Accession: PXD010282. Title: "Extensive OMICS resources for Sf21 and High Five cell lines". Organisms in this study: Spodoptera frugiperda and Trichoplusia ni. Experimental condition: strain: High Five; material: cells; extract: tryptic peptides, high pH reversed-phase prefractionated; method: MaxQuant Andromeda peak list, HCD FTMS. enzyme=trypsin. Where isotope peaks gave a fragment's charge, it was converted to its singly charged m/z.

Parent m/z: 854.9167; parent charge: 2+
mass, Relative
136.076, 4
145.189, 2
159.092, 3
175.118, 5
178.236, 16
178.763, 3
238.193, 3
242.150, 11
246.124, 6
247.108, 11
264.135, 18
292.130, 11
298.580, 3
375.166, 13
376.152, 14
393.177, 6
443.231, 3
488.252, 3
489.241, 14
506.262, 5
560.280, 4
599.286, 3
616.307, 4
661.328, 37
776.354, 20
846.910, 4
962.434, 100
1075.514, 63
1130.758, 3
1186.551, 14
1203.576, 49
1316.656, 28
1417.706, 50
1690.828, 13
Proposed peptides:
- QYTLQIWDTAGQER	99%
Mods: none
Chemical formula: C75H113N21O25
Calculated mass: 1707.8216 Da
Mass error: -1.6 ppm
Protein's organism: Trichoplusia ni
Precursor neutral mass: 1707.819 Da
Annotation: Y immonium = 136.076 | W immonium = 159.092 | y1 = 175.118 | int(LQ) = 242.150 | a2 = 264.135 | b2 = 292.130 | b3-H2O = 375.166 | b3-NH3 = 376.152 | b3 = 393.177 | b4-H2O = 488.252 | y4 = 489.241 | b4 = 506.262 | y5 = 560.280 | b5-H2O = 616.307 | y6 = 661.328 | y7 = 776.354 | y8 = 962.434 | y9 = 1075.514 | y10-NH3 = 1186.551 | y10 = 1203.576 | y11 = 1316.656 | y12 = 1417.706